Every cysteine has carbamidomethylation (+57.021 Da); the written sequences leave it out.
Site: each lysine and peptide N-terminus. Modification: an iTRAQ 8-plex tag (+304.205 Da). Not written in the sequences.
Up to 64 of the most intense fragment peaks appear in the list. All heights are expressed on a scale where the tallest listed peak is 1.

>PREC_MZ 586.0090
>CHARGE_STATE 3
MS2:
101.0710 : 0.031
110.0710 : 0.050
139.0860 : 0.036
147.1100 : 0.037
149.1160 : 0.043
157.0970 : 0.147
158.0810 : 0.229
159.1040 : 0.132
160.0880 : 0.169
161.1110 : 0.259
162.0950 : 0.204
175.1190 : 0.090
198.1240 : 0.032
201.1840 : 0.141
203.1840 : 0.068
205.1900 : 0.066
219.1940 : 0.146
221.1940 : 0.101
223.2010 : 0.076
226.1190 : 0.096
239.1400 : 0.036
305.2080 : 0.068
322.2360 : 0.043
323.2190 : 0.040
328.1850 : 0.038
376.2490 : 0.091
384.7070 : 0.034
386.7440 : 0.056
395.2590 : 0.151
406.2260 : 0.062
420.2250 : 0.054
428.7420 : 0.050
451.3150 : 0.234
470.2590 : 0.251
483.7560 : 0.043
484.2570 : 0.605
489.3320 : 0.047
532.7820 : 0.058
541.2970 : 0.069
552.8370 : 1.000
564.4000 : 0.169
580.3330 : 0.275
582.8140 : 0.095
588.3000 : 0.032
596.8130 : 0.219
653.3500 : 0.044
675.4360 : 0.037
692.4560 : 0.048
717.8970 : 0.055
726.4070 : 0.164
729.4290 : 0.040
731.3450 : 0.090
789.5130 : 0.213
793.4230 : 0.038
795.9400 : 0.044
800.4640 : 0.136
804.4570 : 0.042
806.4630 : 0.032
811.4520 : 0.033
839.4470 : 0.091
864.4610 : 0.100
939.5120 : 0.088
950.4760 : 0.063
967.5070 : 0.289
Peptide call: RFCAQPQLK
Certainty: firm
Calculated mass: 1755.0075 Da | Mass error: -1.3 ppm | Matched intensity: 37% | Measured neutral mass: 1755.005 Da | Order not fixed by the main ion series: R1-C3
Peaks accounted for: 451.3150 is y1, 564.4000 is y2, 692.4560 is y3, 789.5130 is y4, 395.2590 is y4^2+, 384.7070 is b3^2+, 839.4470 is b4, 420.2250 is b4^2+, 967.5070 is b5, 484.2570 is b5^2+, 532.7820 is b6^2+, 596.8130 is b7^2+, 653.3500 is b8^2+, 675.4360 is y3-NH3, 386.7440 is y4-NH3^2+, 950.4760 is b5-NH3, 588.3000 is b7-NH3^2+, 811.4520 is a4, 939.5120 is a5, 580.3330 is precursor-NH3^3+, 101.0710 is Imm-Q

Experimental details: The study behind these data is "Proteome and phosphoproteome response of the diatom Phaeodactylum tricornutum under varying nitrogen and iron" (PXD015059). Origin (species): Phaeodactylum tricornutum. The sample: material: cells. Digestion of the proteins employed trypsin. Data acquired on LTQ Orbitrap Velos.